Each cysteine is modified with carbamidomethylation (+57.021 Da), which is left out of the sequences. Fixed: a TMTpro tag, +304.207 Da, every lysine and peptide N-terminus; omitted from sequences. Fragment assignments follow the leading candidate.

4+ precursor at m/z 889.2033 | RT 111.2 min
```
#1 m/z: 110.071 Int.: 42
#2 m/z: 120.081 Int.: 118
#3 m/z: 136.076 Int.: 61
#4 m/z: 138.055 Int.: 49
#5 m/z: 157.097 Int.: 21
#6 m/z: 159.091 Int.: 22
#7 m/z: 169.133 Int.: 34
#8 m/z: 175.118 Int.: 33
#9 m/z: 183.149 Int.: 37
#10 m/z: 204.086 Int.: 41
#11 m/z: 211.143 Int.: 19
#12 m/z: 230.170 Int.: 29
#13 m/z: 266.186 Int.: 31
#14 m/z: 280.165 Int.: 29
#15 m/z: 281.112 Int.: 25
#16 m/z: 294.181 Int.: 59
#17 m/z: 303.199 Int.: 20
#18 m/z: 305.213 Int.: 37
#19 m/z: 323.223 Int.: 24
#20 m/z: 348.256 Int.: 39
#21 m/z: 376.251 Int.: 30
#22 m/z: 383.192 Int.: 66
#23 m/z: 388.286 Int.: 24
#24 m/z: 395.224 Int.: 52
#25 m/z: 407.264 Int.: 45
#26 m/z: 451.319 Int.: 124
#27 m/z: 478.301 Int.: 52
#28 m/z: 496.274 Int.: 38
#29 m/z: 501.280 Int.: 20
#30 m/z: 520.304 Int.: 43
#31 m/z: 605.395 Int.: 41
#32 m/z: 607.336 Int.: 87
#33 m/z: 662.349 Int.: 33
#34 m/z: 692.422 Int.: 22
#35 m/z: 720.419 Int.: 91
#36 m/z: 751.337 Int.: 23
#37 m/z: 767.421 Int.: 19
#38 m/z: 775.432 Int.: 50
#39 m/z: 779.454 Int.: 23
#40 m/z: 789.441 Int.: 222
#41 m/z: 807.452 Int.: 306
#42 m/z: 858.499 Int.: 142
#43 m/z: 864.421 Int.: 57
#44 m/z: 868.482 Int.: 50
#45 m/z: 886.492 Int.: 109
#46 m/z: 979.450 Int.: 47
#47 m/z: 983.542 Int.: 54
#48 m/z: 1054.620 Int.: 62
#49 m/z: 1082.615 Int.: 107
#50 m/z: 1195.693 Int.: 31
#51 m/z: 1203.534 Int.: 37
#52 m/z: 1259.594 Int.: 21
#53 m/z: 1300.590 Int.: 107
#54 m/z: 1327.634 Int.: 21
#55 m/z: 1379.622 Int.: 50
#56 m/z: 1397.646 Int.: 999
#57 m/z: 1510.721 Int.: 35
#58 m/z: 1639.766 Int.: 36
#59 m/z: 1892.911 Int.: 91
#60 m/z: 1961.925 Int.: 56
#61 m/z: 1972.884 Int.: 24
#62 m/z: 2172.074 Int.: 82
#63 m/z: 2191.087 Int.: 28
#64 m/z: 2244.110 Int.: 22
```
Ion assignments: {"y1 +R": 175.118, "y6": 751.337, "y7 +L": 864.421, "y8 +D": 979.450, "y10 +SH": 1203.534, "y11 +P": 1300.590, "y12 +P": 1397.646, "y13 +I": 1510.721, "y14 +E": 1639.766, "y17 +PGV": 1892.911, "b1 +A": 376.251, "b3 +SG": 520.304, "b4 +S": 607.336, "b5 +L": 720.419, "b6 +S": 807.452, "y12-H2O": 1379.622, "y18-H3PO4": 1961.925, "y20-H3PO4": 2172.074, "b6-H2O": 789.441, "b7-H2O": 886.492, "b8-H2O": 983.542, "b9-H2O": 1082.615, "b10-H2O": 1195.693, "a1": 348.256, "a5": 692.422, "a6": 779.454, "int(GV)": 157.097, "int(PL-CO)": 183.149, "int(PL)": 211.143, "int(PPV)": 294.181, "int(PGVE)": 383.192, "int(LSPP)": 395.224, "int(PPVL)": 407.264, "int(PPVLA)": 478.301, "int(PGVEI)": 496.274, "Imm-H": 110.071, "cleaved tag": 305.213}
Candidate: ASGSLSPPVLAPLS(+79.97)PGVEIPPSHDLSLESCR (60%) or ASGSLS(+79.97)PPVLAPLSPGVEIPPSHDLSLESCR (40%)
Neutral mass: 3552.784 Da

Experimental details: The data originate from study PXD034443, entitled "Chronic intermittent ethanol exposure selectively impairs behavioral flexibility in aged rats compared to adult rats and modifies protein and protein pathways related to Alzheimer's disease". Biological source: Rattus norvegicus. Experimental condition: material: hippocampus; time: aged (70 weeks old at start); extract: phosphopeptide enrichment; tmt mix: ethanol gavage and water gavage rats; fraction: 4. The peptides come from proteins digested with trypsin. Instrument: Q Exactive HF.